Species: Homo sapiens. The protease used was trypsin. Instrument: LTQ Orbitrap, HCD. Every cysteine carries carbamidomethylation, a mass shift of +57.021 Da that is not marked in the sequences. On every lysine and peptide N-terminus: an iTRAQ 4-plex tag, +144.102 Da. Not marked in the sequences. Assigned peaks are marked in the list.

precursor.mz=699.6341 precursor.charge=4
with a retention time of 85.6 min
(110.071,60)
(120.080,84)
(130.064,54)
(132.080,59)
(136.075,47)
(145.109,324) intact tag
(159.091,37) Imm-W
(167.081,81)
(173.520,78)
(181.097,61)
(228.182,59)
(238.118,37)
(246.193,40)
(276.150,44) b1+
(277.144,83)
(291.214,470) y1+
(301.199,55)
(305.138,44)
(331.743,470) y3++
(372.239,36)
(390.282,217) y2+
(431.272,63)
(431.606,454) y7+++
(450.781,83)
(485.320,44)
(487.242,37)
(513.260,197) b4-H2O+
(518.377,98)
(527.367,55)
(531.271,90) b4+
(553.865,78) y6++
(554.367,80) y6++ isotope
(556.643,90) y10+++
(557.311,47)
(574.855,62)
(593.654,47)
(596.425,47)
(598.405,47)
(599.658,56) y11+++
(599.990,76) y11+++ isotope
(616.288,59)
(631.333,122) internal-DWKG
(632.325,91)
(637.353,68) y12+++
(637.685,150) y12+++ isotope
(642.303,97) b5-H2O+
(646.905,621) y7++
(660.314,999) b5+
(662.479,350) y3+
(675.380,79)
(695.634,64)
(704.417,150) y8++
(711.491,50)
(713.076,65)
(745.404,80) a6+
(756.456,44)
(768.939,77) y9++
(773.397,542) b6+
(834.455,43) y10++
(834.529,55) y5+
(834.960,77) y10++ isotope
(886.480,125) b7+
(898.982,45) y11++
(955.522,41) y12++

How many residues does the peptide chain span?
19 residues long.

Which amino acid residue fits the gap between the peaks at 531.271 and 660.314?
The gap amounts to 129.043; the matching residue is glutamate (E) at residue mass 129.043.

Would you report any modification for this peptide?
Negative.

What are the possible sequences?
MGPTELLIEMEDWKGDKVK - 99%

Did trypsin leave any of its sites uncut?
Missed after K14 and K17; count 2.

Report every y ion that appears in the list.
y1, y2, y3, y5, y6, y7, y8, y9, y10, y11 and y12.

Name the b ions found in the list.
b1, b4, b5, b6 and b7.

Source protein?
Fibrinogen beta chain (FGB, P02675), residues 335 to 353.